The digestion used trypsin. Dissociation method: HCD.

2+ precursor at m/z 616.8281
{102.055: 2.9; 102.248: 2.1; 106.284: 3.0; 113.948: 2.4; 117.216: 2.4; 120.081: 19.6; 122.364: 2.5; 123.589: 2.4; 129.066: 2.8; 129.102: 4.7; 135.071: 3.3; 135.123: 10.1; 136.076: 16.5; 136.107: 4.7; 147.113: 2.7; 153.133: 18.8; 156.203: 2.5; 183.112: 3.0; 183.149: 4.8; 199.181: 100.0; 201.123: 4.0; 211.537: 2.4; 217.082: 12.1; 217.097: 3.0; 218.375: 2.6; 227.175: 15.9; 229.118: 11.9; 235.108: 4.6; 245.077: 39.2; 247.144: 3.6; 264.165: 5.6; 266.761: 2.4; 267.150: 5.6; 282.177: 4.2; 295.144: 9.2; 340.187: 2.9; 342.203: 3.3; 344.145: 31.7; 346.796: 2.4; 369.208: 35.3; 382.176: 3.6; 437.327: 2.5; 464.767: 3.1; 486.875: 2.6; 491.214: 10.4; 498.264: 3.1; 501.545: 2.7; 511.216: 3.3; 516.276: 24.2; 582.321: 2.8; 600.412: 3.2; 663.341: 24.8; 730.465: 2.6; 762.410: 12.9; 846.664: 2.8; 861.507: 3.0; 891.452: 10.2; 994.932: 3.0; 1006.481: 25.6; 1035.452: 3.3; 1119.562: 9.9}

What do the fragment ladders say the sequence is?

Precursor at m/z 616.8281 and 2+, hence neutral mass 1231.642 Da.

y series, read from the C-terminus, beginning at water plus a proton (19.018):
y1 153.133: +134.115 = K(+6.02)
y2 282.177: +129.044 = E
y3 369.208: +87.031 = S
y4 516.276: +147.068 = F
y5 663.341: +147.065 = F
y6 762.410: +99.069 = V
y7 891.452: +129.042 = E
y8 1006.481: +115.029 = D
y9 1119.562: +113.081 = L/I
Remainder from the last y ion to MH+: 113.09 = L/I

b series from the N-terminal end, starting value H+ (1.007):
b2 227.175: +226.168 = maybe L/I + L/I
b3 342.203: +115.028 = D

The matching sequence is LLDEVFFSEK[Label:13C(6)], which has a calculated mass of 1231.643 Da. Telling L from I takes more than these masses.

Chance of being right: 99%
Matched peaks: 153.133 is y1, 282.177 is y2, 369.208 is y3, 516.276 is y4, 663.341 is y5, 762.410 is y6, 891.452 is y7, 1006.481 is y8, 1119.562 is y9, 227.175 is b2, 342.203 is b3, 135.123 is y1-H2O, 136.107 is y1-NH3, 264.165 is y2-H2O, 498.264 is y4-H2O, 199.181 is a2, 201.123 is internal-LD-CO, 217.082 is internal-SE, 217.097 is internal-FS-H2O, 229.118 is internal-LD, 235.108 is internal-FS, 245.077 is internal-DE, 247.144 is internal-VF, 267.150 is internal-FF-CO, 295.144 is internal-FF, 344.145 is internal-DEV, 382.176 is internal-FFS, 491.214 is internal-DEVF, 511.216 is internal-FFSE, 102.055 is Imm-E, 120.081 is Imm-F